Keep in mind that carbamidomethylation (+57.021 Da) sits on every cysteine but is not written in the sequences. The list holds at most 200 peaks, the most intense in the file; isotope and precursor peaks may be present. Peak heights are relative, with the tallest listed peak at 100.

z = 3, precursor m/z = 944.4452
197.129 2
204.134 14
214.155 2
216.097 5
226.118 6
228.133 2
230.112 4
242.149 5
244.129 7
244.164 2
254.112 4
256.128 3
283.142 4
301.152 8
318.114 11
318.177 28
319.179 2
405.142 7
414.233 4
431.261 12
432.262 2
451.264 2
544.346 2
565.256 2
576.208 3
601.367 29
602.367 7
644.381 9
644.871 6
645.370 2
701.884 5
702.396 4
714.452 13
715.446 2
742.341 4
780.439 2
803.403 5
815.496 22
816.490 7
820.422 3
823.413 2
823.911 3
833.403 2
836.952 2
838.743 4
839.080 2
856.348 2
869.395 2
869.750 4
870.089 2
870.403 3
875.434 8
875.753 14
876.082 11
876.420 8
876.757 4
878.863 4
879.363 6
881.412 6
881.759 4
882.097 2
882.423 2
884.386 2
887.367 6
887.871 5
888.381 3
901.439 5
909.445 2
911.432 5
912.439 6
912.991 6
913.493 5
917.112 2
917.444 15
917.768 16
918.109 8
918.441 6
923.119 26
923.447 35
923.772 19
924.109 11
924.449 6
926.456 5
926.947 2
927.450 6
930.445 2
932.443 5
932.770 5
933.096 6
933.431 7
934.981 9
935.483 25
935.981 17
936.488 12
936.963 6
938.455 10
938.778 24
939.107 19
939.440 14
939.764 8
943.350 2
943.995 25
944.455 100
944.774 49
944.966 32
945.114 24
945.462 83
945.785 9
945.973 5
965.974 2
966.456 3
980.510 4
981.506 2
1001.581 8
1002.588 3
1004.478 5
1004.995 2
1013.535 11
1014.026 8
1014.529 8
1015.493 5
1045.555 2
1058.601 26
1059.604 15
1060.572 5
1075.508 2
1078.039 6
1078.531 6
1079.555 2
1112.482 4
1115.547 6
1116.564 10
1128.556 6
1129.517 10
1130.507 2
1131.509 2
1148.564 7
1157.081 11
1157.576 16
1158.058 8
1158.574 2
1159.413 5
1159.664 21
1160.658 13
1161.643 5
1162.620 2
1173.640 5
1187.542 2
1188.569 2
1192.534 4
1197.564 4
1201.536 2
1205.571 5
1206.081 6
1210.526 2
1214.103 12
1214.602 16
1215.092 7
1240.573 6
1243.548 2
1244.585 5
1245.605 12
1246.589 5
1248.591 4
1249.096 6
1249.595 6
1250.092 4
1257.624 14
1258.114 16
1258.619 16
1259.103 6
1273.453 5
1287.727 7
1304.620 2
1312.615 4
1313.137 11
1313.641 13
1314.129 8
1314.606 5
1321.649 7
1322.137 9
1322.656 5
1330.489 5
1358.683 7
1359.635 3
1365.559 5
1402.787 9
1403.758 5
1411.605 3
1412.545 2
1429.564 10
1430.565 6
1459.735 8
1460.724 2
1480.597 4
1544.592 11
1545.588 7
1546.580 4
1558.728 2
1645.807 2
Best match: [+42.0106]-M[+15.9949]QSNGTEHSENGVDKTGWTIGLINGK
ID confidence: secure, 99%
Share of listed intensity explained: 43% | Bonds covered: 22 of 25 | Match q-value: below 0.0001 | From protein: Fascin-like domain-containing protein (100120455, A0A7M7G902) | Position in protein: 1-26 | Protein's organism: Nasonia vitripennis | Measured neutral mass: 2830.314 Da | Residues the ladder does not order: H8-E10, G25-K26
Ion assignments: 204.13 = y2; 216.10 = internal QS; 228.13 = internal IN; 244.13 = internal DK; 254.11 = b2-CH4SO; 301.15 = y3-NH3; 318.11 = b2; 318.18 = y3; 319.18 = y3 isotope; 405.14 = b3; 414.23 = y4-NH3; 431.26 = y4; 432.26 = y4 isotope; 544.35 = y5; 576.21 = b5; 601.37 = y6; 602.37 = y6 isotope; 644.38 = y12++; 701.88 = y13++; 714.45 = y7; 815.50 = y8; 836.95 = y16++; 838.74 = y24+++; 839.08 = y24+++ isotope; 878.86 = b16-NH3++; 879.36 = b8-CH4SO; 887.37 = b16++; 887.87 = b16++ isotope; 888.38 = b16++ 2nd isotope; 923.12 = parent-CH4SO+++; 923.45 = parent-CH4SO+++ isotope; 938.46 = parent-H2O+++; 938.78 = parent-NH3+++; 939.11 = parent-NH3+++ isotope; 939.44 = parent-NH3+++ 2nd isotope; 1001.58 = y9; 1002.59 = y9 isotope; 1005.00 = y19-NH3++; 1013.54 = y19++; 1058.60 = y10; 1059.60 = y10 isotope; 1078.04 = y20++; 1078.53 = y20++ isotope; 1128.56 = y21++; 1148.56 = y22-NH3++; 1157.08 = y22++; 1157.58 = y22++ isotope; 1159.41 = b10; 1159.66 = y11; 1160.66 = y11 isotope; 1192.53 = b22-NH3++; 1205.57 = y23-NH3++; 1206.08 = y23-NH3++ isotope; 1214.10 = y23++; 1214.60 = y23++ isotope; 1248.59 = b23-H2O++; 1249.10 = b23-H2O++ isotope; 1249.60 = b23-H2O++ 2nd isotope; 1250.09 = b23-H2O++ 3rd isotope; 1257.62 = y24++; 1273.45 = b11; 1287.73 = y12; 1312.62 = y25-H2O++; 1313.14 = y25-NH3++; 1313.64 = y25-NH3++ isotope; 1314.61 = b24++; 1321.65 = y25++; 1330.49 = b12; 1365.56 = b13-CH4SO; 1402.79 = y13; 1412.55 = b13-NH3; 1429.56 = b13; 1430.57 = b13 isotope; 1480.60 = b14-CH4SO; 1544.59 = b14; 1545.59 = b14 isotope; 1546.58 = b14 2nd isotope

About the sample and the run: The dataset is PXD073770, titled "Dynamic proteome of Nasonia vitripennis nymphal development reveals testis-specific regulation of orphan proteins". The sample under study is from Nasonia vitripennis. The proteins underwent trypsin digestion. MS instrument: Q Exactive HF.